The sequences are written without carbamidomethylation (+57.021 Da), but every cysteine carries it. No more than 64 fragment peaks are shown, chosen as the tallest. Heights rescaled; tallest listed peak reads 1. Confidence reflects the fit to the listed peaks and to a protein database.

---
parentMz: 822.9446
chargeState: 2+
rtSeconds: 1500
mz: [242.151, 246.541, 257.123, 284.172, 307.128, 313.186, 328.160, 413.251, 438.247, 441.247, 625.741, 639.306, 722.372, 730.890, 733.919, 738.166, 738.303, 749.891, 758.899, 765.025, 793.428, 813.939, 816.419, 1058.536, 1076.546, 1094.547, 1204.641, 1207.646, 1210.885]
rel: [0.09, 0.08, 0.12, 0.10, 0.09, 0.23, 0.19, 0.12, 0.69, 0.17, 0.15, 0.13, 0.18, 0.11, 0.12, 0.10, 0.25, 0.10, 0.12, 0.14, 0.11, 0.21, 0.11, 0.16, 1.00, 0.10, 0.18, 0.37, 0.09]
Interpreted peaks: 284.172 (y2), 438.247 (y4), 793.428 (y8), 1076.546 (y11), 1204.641 (y12), 730.890 (y15++), 313.186 (b3), 441.247 (b5), 1094.547 (b12), 1207.646 (b13), 749.891 (b16++), 1058.536 (y11-H2O), 722.372 (y15-NH3++), 413.251 (a5), 813.939 (prec-H2O++), 242.151 (internal-QL), 257.123 (internal-AQG), 328.160 (internal-AQGA)
Top hit: IAQGAKPGEGGQLPGHK
Estimated probability: 99%
Molecular formula: C71H117N23O22; Theoretical neutral mass: 1643.8744 Da; Precursor error: +0.2 ppm; Share of listed intensity explained: 76%; Backbone bonds with an ion: 9 of 16; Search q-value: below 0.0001; From protein: Glutamate synthase [NADPH] large chain (gltB, A0A9D1CFA4); Location: 962-978; Measured neutral mass: 1643.875 Da; Residues the ladder does not order: I1-A2, G4-A5, P7-E9, G10-Q12, P14-G15

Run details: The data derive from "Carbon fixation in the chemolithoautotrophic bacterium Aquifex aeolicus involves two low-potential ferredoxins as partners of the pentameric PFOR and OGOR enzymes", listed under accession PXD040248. Sample species: Aquifex aeolicus. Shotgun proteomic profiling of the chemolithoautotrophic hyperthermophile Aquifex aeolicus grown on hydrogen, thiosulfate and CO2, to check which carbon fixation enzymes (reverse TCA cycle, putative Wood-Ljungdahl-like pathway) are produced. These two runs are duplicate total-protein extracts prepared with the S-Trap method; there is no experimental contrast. Digestion: trypsin. MS2 spectra: HCD, acquired on Q Exactive.